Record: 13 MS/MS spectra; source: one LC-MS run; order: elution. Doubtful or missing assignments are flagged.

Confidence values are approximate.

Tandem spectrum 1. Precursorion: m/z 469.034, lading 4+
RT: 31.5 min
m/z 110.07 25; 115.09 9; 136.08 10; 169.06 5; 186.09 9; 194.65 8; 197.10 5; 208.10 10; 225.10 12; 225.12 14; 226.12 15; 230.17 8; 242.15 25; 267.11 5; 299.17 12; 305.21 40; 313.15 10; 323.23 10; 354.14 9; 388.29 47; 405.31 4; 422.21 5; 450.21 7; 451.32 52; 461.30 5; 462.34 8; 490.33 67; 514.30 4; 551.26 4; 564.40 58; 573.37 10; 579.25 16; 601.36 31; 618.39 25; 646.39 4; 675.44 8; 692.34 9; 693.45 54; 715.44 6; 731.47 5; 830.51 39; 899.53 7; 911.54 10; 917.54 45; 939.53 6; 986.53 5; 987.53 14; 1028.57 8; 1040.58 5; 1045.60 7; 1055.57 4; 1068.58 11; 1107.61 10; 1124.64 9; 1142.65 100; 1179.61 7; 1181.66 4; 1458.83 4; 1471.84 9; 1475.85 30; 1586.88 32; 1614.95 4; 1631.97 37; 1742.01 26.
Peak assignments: imm(H) at 110.07 | internal QG at 186.09 | internal SH-CO at 197.10 | internal SH at 225.10 | b2-NH3 at 225.12 | internal PQ at 226.12 | b2 at 242.15 | internal HE at 267.11 | b3 at 299.17 | tag ion at 305.21 | internal PQS at 313.15 | internal SHE at 354.14 | internal PQSH at 450.21 | y1 at 451.32 | internal GK[+304.2071]-CO at 462.34 | internal GK[+304.2071] at 490.33 | y6-H2O 2+ at 514.30 | y2 at 564.40 | internal PQSHE at 579.25 | internal QGK[+304.2071] at 618.39 | y3-H2O at 675.44 | internal PQSHEL at 692.34 | y3 at 693.45 | internal QGK[+304.2071]P at 715.44 | b4 at 731.47 | y4 at 830.51 | y5-H2O at 899.53 | y5 at 917.54 | y6-NH3 at 1028.57 | y6 at 1045.60 | y7-H2O at 1124.64 | y7 at 1142.65 | y9-NH3 at 1614.95 | y9 at 1631.97 | y10-H2O at 1742.01
Peptide: LQGK[+304.2071]PQSHELK[+304.2071] (secure, 99%)

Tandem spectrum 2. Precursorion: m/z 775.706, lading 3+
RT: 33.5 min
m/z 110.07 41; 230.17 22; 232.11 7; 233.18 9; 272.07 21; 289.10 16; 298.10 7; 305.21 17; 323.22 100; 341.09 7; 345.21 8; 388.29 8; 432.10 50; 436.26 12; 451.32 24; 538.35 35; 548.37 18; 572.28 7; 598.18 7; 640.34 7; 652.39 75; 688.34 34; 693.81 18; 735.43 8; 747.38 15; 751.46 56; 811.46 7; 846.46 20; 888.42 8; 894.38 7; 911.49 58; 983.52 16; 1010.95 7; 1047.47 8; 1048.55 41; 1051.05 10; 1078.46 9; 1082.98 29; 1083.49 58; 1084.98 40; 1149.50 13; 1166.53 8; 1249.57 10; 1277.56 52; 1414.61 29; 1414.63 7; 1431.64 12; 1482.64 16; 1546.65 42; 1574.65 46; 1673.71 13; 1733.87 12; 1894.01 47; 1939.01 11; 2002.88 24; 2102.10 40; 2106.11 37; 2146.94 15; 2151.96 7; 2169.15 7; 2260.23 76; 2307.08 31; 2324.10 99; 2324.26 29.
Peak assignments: imm(H) at 110.07 | tag ion at 305.21 | y1 at 451.32 | y2 at 538.35 | y3 at 652.39 | y4 at 751.46 | b13 2+ at 894.38 | y5 at 911.49 | y6 at 1048.55 | b7 at 1078.46 | b8 at 1149.50 | a9 at 1249.57 | b9 at 1277.56 | b10 at 1414.61 | a11 at 1546.65 | b11 at 1574.65 | b12 at 1673.71
Peptide: [+304.2071]-C[+57.0215]Q[-17.0265]C[+57.0215]PSASAQHC[+57.0215]VNSK[+304.2071] (uncertain, 40%); or [+304.2071]-C[+57.0215]QC[+57.0215]PSASAQ[-17.0265]HC[+57.0215]VNSK[+304.2071] (outside chance, 30%)

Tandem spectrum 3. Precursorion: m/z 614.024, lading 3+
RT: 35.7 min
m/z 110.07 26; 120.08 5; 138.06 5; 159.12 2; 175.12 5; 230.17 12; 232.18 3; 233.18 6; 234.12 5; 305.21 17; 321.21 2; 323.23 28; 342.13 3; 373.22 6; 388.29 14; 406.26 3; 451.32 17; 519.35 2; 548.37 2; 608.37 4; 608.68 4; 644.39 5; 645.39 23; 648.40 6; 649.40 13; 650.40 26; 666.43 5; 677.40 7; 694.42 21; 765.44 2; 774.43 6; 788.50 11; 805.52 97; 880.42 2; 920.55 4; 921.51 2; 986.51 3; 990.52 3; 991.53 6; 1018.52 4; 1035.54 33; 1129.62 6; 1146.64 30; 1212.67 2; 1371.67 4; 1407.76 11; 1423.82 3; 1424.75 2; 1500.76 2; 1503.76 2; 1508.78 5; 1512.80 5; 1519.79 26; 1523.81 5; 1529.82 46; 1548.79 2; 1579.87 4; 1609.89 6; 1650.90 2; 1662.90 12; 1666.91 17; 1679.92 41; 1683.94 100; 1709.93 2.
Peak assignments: imm(F) at 120.08 | a2 at 234.12 | tag ion at 305.21 | internal PED at 342.13 | y1 at 451.32 | a3 at 666.43 | b3-NH3 at 677.40 | b3 at 694.42 | internal K[+304.2071]PED at 774.43 | y4-NH3 at 788.50 | y4 at 805.52 | y5 at 920.55 | b6-NH3 at 1018.52 | b6 at 1035.54 | y7-NH3 at 1129.62 | y7 at 1146.64
Peptide: NFK[+304.2071]PEDPTRK[+304.2071] (favoured, 75%)

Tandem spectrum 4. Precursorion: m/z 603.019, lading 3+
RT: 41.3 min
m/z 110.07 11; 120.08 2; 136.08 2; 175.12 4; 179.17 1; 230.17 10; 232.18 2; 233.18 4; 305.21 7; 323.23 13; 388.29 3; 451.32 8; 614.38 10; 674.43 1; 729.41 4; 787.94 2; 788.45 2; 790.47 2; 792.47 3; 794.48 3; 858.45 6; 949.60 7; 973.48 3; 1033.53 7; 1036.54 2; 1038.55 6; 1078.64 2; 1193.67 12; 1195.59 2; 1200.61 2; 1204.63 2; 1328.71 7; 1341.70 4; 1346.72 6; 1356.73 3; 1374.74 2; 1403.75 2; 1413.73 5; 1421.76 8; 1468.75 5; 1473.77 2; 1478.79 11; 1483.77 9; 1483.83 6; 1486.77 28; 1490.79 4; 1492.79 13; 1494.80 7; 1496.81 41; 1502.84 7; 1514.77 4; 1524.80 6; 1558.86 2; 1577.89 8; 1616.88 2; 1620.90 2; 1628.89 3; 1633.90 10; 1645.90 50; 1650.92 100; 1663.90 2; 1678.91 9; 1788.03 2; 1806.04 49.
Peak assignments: imm(Y) at 136.08 | tag ion at 305.21 | y1 at 451.32 | y2 at 614.38 | y3 at 729.41 | y4 at 858.45 | b3 at 949.60 | y5 at 973.48 | b4 at 1078.64 | b5 at 1193.67 | b6 at 1356.73
Peptide: [+304.2071]-PK[+304.2071]DEDYK[+304.2071] (probable, 85%)

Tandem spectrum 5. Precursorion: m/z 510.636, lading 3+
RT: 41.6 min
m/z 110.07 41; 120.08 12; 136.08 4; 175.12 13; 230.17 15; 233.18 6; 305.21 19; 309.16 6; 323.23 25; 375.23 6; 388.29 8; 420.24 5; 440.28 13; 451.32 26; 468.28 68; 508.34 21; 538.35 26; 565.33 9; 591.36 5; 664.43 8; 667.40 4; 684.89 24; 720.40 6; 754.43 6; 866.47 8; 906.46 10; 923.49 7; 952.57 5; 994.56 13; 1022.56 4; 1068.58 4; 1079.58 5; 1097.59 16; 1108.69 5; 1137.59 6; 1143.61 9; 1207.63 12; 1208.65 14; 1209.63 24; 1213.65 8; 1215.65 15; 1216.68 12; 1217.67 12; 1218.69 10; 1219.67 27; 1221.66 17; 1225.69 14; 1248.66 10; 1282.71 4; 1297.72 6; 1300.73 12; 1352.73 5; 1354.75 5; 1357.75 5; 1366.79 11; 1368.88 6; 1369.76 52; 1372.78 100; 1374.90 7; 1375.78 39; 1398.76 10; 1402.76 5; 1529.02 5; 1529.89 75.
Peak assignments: imm(F) at 120.08 | tag ion at 305.21 | y1 at 451.32 | y2 at 508.34 | b2-NH3 at 591.36 | y4 at 664.43 | b3-NH3 at 720.40 | b4 at 866.47 | b5-NH3 at 906.46 | b5 at 923.49 | a6 at 994.56 | b6 at 1022.56 | b7 at 1079.58 | parent at 1529.89
Peptide: [+304.2071]-RFEEGVGK[+304.2071] (favoured, 65%)

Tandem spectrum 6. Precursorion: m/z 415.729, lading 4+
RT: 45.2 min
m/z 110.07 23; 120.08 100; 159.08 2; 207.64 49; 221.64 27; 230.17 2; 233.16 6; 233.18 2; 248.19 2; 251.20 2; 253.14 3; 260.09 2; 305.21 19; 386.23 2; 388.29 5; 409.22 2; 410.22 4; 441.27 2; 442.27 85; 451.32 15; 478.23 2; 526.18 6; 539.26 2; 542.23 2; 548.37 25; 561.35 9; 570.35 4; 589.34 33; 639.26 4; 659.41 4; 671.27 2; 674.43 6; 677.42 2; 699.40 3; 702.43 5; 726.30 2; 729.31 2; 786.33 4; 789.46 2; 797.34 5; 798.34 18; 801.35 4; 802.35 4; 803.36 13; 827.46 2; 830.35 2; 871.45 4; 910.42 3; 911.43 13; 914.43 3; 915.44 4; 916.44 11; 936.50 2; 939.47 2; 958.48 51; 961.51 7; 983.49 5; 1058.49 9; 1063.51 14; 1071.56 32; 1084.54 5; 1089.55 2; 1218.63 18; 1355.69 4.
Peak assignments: imm(H) at 110.07 | imm(F) at 120.08 | b1 2+ at 221.64 | internal SGD at 260.09 | tag ion at 305.21 | b4-H2O 2+ at 386.23 | b1 at 442.27 | y1 at 451.32 | y2 at 548.37 | a2 at 561.35 | b2 at 589.34 | a3 at 674.43 | y3 at 699.40 | b3 at 702.43 | b4 at 789.46 | y5 at 871.45 | y6 at 958.48 | b6 at 961.51 | y7 at 1071.56 | y8 at 1218.63
Peptide: [+304.2071]-HFISGDEPK[+304.2071], carrying a sodium ion in place of a proton (+21.982 Da) at an undetermined site (probable, 90%)

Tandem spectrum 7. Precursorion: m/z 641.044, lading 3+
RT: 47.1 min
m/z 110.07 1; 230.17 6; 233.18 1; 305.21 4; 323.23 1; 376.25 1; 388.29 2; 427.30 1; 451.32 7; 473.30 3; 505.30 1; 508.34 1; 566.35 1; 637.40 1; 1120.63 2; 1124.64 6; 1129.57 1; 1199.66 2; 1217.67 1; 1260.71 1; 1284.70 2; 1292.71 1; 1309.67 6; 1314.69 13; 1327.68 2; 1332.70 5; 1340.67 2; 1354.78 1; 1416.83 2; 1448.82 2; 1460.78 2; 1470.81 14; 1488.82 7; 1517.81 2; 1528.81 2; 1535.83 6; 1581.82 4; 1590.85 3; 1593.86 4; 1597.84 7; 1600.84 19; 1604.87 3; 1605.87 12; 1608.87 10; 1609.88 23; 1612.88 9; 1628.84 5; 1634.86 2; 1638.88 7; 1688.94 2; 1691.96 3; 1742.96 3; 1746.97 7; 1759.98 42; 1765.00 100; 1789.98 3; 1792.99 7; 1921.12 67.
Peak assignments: no ion series assigned
Peptide: unassigned

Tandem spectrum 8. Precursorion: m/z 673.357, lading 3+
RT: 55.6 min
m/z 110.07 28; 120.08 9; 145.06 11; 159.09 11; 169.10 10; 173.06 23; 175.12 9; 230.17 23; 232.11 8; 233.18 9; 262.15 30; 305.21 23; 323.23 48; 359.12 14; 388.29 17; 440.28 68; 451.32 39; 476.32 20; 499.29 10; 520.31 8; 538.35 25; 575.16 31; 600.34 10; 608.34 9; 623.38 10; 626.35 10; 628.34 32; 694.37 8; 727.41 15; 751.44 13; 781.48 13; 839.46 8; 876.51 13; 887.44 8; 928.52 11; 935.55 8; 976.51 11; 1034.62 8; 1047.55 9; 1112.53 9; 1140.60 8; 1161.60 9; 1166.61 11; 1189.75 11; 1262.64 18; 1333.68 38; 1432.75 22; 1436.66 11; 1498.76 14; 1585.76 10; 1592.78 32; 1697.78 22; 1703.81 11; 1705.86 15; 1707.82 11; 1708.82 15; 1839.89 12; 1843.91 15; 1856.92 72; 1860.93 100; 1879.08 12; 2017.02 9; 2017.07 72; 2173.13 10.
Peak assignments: no ion series assigned
Peptide: unknown

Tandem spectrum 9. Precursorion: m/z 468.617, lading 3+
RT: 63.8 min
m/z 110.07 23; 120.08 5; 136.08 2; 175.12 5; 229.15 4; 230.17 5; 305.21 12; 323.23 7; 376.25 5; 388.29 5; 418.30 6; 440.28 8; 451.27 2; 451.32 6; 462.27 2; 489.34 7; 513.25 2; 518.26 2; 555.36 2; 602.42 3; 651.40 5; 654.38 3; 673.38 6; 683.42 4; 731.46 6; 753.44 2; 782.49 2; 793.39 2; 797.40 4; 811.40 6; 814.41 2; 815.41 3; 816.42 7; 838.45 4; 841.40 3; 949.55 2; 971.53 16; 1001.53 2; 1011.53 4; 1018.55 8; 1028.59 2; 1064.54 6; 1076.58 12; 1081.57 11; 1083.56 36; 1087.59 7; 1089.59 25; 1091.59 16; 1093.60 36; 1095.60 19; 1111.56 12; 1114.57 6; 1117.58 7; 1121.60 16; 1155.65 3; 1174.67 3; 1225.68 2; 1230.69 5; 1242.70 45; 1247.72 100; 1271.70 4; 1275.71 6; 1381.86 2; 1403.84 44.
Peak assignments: tag ion at 305.21 | b1 at 376.25 | y1 at 451.32 | b2 at 489.34 | b3 at 602.42 | y3 at 651.40 | b4 at 753.44 | y6 at 1028.59 | parent at 1403.84
Peptide: [+304.2071]-ALIEAEK[+304.2071] with a sodium ion in place of a proton (+21.982 Da); the site is not settled (outside chance, 20%); or [+304.2071]-ALLEAEK[+304.2071] + a sodium ion in place of a proton (+21.982 Da) (site open) (outside chance, 20%)

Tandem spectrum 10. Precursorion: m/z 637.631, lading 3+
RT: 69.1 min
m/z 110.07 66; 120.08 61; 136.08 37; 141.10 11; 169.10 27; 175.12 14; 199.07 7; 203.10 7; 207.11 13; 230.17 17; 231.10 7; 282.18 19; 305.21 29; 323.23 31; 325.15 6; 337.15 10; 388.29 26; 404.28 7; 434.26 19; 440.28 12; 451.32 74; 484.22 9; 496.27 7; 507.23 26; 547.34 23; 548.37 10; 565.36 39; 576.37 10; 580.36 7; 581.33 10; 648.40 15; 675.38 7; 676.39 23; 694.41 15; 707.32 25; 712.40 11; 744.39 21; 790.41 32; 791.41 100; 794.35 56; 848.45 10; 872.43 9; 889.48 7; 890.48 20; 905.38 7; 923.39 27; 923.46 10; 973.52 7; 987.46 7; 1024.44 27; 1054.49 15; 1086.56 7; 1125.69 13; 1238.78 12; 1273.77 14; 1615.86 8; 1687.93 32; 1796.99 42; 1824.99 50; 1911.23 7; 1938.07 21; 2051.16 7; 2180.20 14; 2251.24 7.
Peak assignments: imm(F) at 120.08 | imm(Y) at 136.08 | a2 at 207.11 | tag ion at 305.21 | y1 at 451.32 | y2 at 565.36 | y3-CH4SO at 648.40 | y3 at 712.40 | y4 at 872.43 | y5-CH4SO at 923.46 | y5 at 987.46
Peptide: FSGGYPALMDC[+57.0215]M[+15.9949]NK[+304.2071] (probable, 85%)

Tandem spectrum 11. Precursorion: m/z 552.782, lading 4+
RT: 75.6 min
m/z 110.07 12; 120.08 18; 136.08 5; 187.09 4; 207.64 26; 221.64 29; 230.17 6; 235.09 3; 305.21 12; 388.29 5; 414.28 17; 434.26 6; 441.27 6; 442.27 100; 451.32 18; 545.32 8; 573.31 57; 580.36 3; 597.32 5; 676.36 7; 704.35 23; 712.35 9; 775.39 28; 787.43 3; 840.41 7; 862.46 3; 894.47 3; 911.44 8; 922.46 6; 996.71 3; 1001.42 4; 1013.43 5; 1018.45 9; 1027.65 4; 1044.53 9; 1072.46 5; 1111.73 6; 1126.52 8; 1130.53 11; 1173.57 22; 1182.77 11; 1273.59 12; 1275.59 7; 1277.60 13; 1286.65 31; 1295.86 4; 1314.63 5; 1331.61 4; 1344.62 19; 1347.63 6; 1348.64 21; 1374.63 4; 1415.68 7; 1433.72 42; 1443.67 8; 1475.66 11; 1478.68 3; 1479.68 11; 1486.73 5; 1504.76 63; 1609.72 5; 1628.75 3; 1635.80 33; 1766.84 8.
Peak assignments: imm(H) at 110.07 | imm(F) at 120.08 | b1 2+ at 221.64 | tag ion at 305.21 | a1 at 414.28 | b1 at 442.27 | y1 at 451.32 | a2 at 545.32 | b2 at 573.31 | y2 at 580.36 | a3 at 676.36 | b3 at 704.35 | b4 at 775.39 | a5 at 894.47 | b5 at 922.46 | y6 at 1044.53 | y7 at 1173.57 | y8 at 1286.65 | a9 at 1415.68 | y9 at 1433.72 | b9 at 1443.67 | y10-H2O at 1486.73 | y10 at 1504.76 | b11 at 1628.75 | y11 at 1635.80 | y12 at 1766.84
Peptide: [+304.2071]-HMMAFIEQEANEK[+304.2071], carrying a sodium ion in place of a proton (+21.982 Da) at an undetermined site (probable, 90%)

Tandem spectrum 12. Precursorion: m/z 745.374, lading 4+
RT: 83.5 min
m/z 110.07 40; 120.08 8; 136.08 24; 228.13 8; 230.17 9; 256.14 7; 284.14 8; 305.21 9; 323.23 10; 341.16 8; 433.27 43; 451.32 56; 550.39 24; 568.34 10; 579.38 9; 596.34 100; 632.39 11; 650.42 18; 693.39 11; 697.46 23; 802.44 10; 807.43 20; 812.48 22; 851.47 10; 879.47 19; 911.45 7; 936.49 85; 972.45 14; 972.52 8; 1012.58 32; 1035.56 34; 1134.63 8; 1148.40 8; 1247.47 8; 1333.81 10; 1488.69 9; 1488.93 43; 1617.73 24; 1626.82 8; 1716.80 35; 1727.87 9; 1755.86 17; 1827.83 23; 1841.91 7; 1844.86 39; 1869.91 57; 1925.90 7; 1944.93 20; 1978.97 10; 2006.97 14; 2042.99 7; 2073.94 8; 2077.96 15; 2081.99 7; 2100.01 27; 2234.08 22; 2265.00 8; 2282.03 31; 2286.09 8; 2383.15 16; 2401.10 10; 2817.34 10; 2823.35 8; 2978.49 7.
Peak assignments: imm(H) at 110.07 | imm(F) at 120.08 | imm(Y) at 136.08 | internal VQ at 228.13 | internal PW-CO at 256.14 | internal PW at 284.14 | tag ion at 305.21 | internal PWG at 341.16 | b1 at 433.27 | y1 at 451.32 | y2 at 550.39 | a2 at 568.34 | b2 at 596.34 | b3 at 693.39 | y3 at 697.46 | y4 at 812.48 | a4 at 851.47 | b4 at 879.47 | b5 at 936.49 | y5 at 972.52 | b6 at 1035.56 | b7 at 1134.63 | y10 at 1617.73 | b11 at 1626.82 | y11 at 1716.80 | a12 at 1727.87 | b12 at 1755.86 | y12-NH3 at 1827.83 | a13 at 1841.91 | y12 at 1844.86 | b13 at 1869.91 | y13-H2O at 1925.90 | a14 at 1978.97 | b14 at 2006.97 | y14 at 2042.99 | y15-H2O at 2081.99 | y15 at 2100.01 | b16-NH3 at 2265.00 | b16 at 2282.03 | y16 at 2286.09 | y17 at 2383.15 | parent at 2978.49
Peptide: [+304.2071]-QYPWGVVQVENENHC[+57.0215]DFVK[+304.2071] plus a sodium ion in place of a proton (+21.982 Da), site not determined (probable, 90%)

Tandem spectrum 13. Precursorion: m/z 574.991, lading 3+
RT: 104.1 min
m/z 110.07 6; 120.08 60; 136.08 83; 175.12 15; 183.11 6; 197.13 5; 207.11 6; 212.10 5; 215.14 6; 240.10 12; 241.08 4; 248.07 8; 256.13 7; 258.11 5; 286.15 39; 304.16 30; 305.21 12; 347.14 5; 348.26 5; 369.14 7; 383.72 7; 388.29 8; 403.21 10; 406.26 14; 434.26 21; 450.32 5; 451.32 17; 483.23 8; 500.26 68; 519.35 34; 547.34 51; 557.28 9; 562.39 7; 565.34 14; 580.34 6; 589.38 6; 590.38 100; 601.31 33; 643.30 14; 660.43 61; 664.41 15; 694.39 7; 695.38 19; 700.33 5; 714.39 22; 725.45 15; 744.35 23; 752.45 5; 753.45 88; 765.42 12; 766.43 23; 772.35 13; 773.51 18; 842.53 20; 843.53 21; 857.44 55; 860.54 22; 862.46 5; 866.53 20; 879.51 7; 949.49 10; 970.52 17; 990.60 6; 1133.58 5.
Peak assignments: imm(Y) at 136.08 | y1 at 175.12 | internal IT-H2O at 197.13 | internal IT at 215.14 | y2-H2O at 286.15 | y2 at 304.16 | tag ion at 305.21 | b1 at 406.26 | b2 at 519.35 | a3 at 562.39 | b3 at 590.38 | y5 at 643.30 | a4 at 725.45 | y6 at 744.35 | b4 at 753.45 | y7 at 857.44 | b5 at 866.53 | y8 at 970.52 | y9 at 1133.58
Peptide: [+304.2071]-TLAYIITELD[-18.0106]ER (outside chance, 30%); or [+304.2071]-TLAYIITE[-18.0106]LDER (outside chance, 25%); or [+304.2071]-TLAYIITELDE[-18.0106]R (outside chance, 25%); or [+304.2071]-TLAYIIT[-18.0106]ELDER (outside chance, 10%)

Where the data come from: Source organism: Rattus norvegicus. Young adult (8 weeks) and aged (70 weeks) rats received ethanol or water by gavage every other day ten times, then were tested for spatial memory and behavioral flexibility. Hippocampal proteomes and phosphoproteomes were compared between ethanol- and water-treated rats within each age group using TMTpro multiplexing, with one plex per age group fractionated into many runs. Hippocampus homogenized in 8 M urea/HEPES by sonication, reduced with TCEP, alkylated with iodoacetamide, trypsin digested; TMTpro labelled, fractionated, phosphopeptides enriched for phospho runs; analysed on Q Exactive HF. The sample: material: hippocampus; time: young adult (8 weeks old at start); tmt mix: ethanol gavage and water gavage rats; fraction: 2. For digestion, trypsin was used. MS instrument: Q Exactive HF.